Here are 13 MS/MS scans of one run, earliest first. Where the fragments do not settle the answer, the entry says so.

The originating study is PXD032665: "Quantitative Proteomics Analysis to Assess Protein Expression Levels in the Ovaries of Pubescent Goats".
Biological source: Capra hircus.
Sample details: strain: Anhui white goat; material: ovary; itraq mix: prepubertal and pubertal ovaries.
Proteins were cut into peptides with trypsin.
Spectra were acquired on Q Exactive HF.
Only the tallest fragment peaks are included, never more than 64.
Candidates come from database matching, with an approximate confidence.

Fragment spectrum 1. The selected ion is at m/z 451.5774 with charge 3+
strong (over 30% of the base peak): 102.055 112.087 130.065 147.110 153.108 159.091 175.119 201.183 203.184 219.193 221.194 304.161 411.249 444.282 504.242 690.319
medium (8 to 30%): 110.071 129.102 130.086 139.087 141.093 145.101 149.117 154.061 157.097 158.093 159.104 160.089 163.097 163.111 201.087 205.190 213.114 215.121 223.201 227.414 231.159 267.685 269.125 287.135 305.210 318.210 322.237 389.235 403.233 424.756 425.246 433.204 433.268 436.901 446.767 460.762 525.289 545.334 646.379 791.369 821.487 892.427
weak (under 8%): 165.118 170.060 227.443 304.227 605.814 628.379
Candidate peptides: {"[iTRAQ8plex]-RTTWAEER": 0.99}
Stretches of unproven order: none
Explained peaks:
Imm-E 102.06
Imm-R-NH3 112.09
y1-NH3 158.09
Imm-W 159.09
y1 175.12
b1(2+) 231.16
y2-NH3 287.14
y2 304.16
b4(2+) 425.25
y3 433.20
b5(2+) 460.76
y4 504.24
b6(2+) 525.29
b2-NH3 545.33
b3-NH3 646.38
y5 690.32
y6 791.37
y7 892.43

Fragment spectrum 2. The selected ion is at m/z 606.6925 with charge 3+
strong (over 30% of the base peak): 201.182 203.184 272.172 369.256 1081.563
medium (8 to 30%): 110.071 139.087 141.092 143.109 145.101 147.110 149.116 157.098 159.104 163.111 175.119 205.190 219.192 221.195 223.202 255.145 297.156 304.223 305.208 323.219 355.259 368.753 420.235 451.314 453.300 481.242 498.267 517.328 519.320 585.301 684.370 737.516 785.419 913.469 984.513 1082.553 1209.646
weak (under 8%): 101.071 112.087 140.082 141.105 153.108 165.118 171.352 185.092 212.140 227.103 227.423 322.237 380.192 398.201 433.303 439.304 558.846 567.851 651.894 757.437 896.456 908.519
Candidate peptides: {"[iTRAQ8plex]-K[iTRAQ8plex]PAQTVSPEPR": 0.99}
Stretches of unproven order: P8-E9
Explained peaks:
Imm-Q 101.07
Imm-R-NH3 112.09
SP-CO internal 157.10
y1 175.12
SP internal 185.09
PE internal 227.10
y2-NH3 255.15
y2 272.17
PAQ internal 297.16
b1(2+) 369.26
PAQT internal 398.20
b3(2+) 453.30
y4-NH3 481.24
y4 498.27
b4(2+) 517.33
b5-H2O(2+) 558.85
b5(2+) 567.85
y5 585.30
b7-H2O(2+) 651.89
y6 684.37
b1 737.52
y7 785.42
y8-NH3 896.46
y8 913.47
y9 984.51
y10 1081.56

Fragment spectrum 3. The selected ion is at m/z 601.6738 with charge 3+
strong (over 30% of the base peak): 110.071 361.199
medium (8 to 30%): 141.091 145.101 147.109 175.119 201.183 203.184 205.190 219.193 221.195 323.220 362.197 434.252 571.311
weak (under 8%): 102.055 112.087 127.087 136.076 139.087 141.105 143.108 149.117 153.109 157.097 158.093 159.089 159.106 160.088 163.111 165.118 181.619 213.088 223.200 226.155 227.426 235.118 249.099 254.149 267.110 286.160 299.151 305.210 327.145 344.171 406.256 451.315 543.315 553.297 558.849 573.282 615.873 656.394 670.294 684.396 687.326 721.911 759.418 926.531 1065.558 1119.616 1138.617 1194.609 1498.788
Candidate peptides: {"[iTRAQ8plex]-EHIK[iTRAQ8plex]NPDWR": 0.99}
Stretches of unproven order: P6-D7
Explained peaks:
Imm-E 102.06
Imm-H 110.07
Imm-R-NH3 112.09
y1-NH3 158.09
Imm-W 159.09
y1 175.12
PD internal 213.09
b2(2+) 286.16
tag ion 305.21
y5(2+) 344.17
y2 361.20
a1 406.26
b1 434.25
a2 543.32
b2-H2O 553.30
b4(2+) 558.85
b2 571.31
y4 573.28
b5(2+) 615.87
a3 656.39
y5-NH3 670.29
b3 684.40
y5 687.33
b7(2+) 721.91
y6 1119.62

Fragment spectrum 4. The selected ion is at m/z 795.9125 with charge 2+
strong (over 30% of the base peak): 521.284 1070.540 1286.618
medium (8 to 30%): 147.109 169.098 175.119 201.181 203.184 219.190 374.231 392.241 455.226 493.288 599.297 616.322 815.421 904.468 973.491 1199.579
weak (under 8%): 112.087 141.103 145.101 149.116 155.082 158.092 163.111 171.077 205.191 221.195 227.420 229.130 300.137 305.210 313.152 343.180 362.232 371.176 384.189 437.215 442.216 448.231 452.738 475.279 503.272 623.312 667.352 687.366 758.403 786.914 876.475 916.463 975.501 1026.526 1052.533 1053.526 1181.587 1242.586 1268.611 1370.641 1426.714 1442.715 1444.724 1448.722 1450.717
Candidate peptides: {"[iTRAQ8plex]-SEPGTGAAPAMAAR": 0.99}
Stretches of unproven order: P9-A10, M11-A13
Explained peaks:
Imm-R-NH3 112.09
AP-CO internal 141.10
PG internal 155.08
y1-NH3 158.09
AP internal 169.10
y1 175.12
y2-NH3 229.13
PAM internal 300.14
tag ion 305.21
PGTG internal 313.15
APAM internal 371.18
PGTGA internal 384.19
b1 392.24
y4 448.23
PGTGAA internal 455.23
a2 493.29
b2-H2O 503.27
b2 521.28
y6-NH3 599.30
y6 616.32
y7 687.37
y8 758.40
prec-H2O(2+) 786.91
y9 815.42
a7 876.48
b7 904.47
y10 916.46
y11 973.49
b8 975.50
y12-H2O 1052.53
y12-NH3 1053.53
y12 1070.54
y13-H2O 1181.59
y13 1199.58

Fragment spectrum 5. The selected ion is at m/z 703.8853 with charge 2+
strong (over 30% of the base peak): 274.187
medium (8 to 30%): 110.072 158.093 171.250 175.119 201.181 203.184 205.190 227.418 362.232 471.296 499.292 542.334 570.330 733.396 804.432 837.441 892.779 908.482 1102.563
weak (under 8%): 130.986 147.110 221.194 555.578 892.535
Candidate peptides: {"[iTRAQ8plex]-GHAYAITDVR": 0.99}
Stretches of unproven order: I6-D8
Explained peaks:
Imm-H 110.07
y1-NH3 158.09
y1 175.12
y2 274.19
b1 362.23
a2 471.30
b2 499.29
a3 542.33
b3 570.33
b4 733.40
b5 804.43
y7 837.44
y8 908.48

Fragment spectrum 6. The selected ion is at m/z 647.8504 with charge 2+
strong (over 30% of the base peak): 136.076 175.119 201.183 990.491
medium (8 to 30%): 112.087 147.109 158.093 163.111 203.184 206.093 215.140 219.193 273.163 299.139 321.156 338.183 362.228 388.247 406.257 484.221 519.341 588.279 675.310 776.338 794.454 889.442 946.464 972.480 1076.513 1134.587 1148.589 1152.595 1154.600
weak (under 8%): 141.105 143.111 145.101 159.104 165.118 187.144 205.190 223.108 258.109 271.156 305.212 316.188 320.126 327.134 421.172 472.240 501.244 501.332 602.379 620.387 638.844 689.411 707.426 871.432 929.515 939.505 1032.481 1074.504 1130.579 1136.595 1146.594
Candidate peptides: {"[iTRAQ8plex]-TITSSYYR": 0.99}
Stretches of unproven order: none
Explained peaks:
Imm-R-NH3 112.09
Imm-Y 136.08
y1-NH3 158.09
y1 175.12
tag ion 305.21
y2-NH3 321.16
y2 338.18
b1 406.26
y3-NH3 484.22
y3 501.24
b2-H2O 501.33
b2 519.34
y4 588.28
b3-H2O 602.38
b3 620.39
prec-H2O(2+) 638.84
y5 675.31
b4-H2O 689.41
b4 707.43
b5 794.45
y7-H2O 871.43
y7 889.44
b6-H2O 939.51

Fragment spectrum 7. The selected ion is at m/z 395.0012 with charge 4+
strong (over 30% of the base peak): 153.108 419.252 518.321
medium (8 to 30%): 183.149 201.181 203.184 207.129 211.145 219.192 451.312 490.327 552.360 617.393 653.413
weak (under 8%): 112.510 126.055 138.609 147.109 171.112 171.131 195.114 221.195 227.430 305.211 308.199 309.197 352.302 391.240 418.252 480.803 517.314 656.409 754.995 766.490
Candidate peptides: {"[iTRAQ8plex]-NVVPPLTTK[iTRAQ8plex]": 0.99}
Stretches of unproven order: none
Explained peaks:
tag ion 305.21
b1 419.25
y1 451.31
y6(2+) 480.80
a2 490.33
b2 518.32
y2 552.36
b3 617.39
y3 653.41
y4 766.49

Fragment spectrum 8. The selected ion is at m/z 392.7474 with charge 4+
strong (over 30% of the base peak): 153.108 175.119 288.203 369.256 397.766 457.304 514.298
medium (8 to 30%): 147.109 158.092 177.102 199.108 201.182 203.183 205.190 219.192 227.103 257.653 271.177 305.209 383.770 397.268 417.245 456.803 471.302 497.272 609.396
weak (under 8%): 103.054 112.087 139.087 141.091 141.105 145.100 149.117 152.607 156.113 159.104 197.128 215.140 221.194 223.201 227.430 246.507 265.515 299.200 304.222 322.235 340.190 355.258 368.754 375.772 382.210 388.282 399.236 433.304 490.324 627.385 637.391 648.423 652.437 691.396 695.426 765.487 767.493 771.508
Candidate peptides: {"[iTRAQ8plex]-K[iTRAQ8plex]GFIPEIR": 0.99}
Stretches of unproven order: none
Explained peaks:
Imm-R-NH3 112.09
y1-NH3 158.09
y1 175.12
PE-CO internal 199.11
PE internal 227.10
y4(2+) 257.65
y2-NH3 271.18
y2 288.20
b1(2+) 369.26
b2(2+) 397.77
y3-H2O 399.24
y3 417.25
b3(2+) 471.30
y4-NH3 497.27
y4 514.30
y5 627.39

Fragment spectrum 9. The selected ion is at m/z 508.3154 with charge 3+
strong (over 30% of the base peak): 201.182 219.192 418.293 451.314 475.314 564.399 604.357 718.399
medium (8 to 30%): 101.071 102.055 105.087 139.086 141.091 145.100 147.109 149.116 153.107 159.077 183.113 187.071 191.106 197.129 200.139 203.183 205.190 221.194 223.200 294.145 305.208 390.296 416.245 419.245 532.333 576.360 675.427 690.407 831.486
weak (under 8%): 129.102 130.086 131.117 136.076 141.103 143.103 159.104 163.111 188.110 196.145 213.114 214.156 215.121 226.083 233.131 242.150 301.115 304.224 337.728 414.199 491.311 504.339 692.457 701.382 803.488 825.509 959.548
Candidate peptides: {"[iTRAQ8plex]-LGENLQLK[iTRAQ8plex]": 0.99}
Stretches of unproven order: none
Explained peaks:
Imm-Q 101.07
Imm-E 102.06
GE-CO internal 159.08
GE internal 187.07
LQ internal 242.15
GEN internal 301.12
tag ion 305.21
a1 390.30
b1 418.29
y1 451.31
b2 475.31
y2 564.40
a3 576.36
b3 604.36
y3-NH3 675.43
a4 690.41
y3 692.46
b4-NH3 701.38
b4 718.40
a5 803.49
b5 831.49
b6 959.55

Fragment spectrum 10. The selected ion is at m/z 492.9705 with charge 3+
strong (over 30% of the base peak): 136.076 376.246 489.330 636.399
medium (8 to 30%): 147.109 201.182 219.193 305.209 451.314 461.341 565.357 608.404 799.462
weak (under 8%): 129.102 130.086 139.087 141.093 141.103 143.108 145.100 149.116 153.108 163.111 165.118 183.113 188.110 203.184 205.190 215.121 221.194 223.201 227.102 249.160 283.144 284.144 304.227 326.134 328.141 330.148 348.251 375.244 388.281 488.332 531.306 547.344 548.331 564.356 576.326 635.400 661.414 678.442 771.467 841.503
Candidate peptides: {"[iTRAQ8plex]-AIFYINK[iTRAQ8plex]": 0.99}
Stretches of unproven order: none
Explained peaks:
Imm-Y 136.08
tag ion 305.21
a1 348.25
b1 376.25
y1 451.31
a2 461.34
b2 489.33
y2-H2O 547.34
y2-NH3 548.33
y2 565.36
a3 608.40
b3 636.40
y3-NH3 661.41
y3 678.44
a4 771.47
b4 799.46
y4 841.50

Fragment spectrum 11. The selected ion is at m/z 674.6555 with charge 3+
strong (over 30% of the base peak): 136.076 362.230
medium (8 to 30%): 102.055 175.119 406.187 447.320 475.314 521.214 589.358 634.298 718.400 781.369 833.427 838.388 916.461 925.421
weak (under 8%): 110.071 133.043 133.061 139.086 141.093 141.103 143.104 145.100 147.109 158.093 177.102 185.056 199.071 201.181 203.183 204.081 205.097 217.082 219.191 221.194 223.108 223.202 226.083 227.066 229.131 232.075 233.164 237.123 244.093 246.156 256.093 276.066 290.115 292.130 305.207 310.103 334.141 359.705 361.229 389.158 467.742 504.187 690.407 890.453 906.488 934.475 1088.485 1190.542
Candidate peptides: {"[iTRAQ8plex]-GINEDTYSGFLDC[Carbamidomethyl]AR": 0.99}
Stretches of unproven order: none
Explained peaks:
Imm-E 102.06
Imm-C(cam) 133.04
Imm-Y 136.08
y1-NH3 158.09
y1 175.12
GF-CO internal 177.10
DT-H2O internal 199.07
C[Carbamidomethyl]A-CO internal 204.08
GF internal 205.10
DT internal 217.08
NE-H2O internal 226.08
y2-NH3 229.13
C[Carbamidomethyl]A internal 232.08
NE internal 244.09
y2 246.16
DC[Carbamidomethyl] internal 276.07
SGF internal 292.13
b1 362.23
y3-NH3 389.16
y3 406.19
a2 447.32
b2 475.31
y4-NH3 504.19
y4 521.21
b3 589.36
y5 634.30
a4 690.41
b4 718.40
y6 781.37
b5 833.43
y7 838.39
a6 906.49
b6-H2O 916.46
y8 925.42
b6 934.48
y9 1088.49

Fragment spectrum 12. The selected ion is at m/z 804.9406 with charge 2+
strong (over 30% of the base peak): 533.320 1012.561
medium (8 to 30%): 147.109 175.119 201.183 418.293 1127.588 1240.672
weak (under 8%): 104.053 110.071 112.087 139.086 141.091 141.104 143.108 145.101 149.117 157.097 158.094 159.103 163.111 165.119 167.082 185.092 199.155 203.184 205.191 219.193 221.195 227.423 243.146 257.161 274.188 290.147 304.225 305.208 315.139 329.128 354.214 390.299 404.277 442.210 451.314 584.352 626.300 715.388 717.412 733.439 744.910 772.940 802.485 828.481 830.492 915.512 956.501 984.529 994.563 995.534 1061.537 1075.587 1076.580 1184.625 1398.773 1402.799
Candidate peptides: {"[iTRAQ8plex]-IDPSIMGGM[Oxidation]IVR": 0.70, "[iTRAQ8plex]-IDPSIM[Oxidation]GGMIVR": 0.30}
Explained peaks for the first candidate:
Imm-M 104.05
Imm-R-NH3 112.09
y1-NH3 158.09
y1 175.12
y2-NH3 257.16
y2 274.19
a1 390.30
b1 418.29
b2 533.32
y6-CH4SO 584.35
y7-CH4SO 715.39
b4 717.41
prec-CH4SO(2+) 772.94
y8-CH4SO 828.48
b5 830.49
y9-CH4SO 915.51
y10-CH4SO 1012.56
b8 1075.59
y10 1076.58
y11-CH4SO 1127.59

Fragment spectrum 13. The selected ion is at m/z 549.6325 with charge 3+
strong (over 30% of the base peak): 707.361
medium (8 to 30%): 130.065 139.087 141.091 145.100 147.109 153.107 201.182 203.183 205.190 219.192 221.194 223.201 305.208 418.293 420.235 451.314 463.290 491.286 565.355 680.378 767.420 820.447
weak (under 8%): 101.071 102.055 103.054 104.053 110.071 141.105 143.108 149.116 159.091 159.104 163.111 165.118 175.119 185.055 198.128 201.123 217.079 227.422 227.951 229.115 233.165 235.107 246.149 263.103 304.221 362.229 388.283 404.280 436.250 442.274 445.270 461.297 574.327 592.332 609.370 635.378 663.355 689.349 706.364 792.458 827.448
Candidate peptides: {"[iTRAQ8plex]-WTDLFDNK[iTRAQ8plex]": 0.99}
Stretches of unproven order: none
Explained peaks:
Imm-W 159.09
tag ion 305.21
y1 451.31
a1 463.29
b1 491.29
y2 565.36
b2-H2O 574.33
b2 592.33
y3-NH3 663.36
y3 680.38
b3-H2O 689.35
b3 707.36
b4 820.45
y4 827.45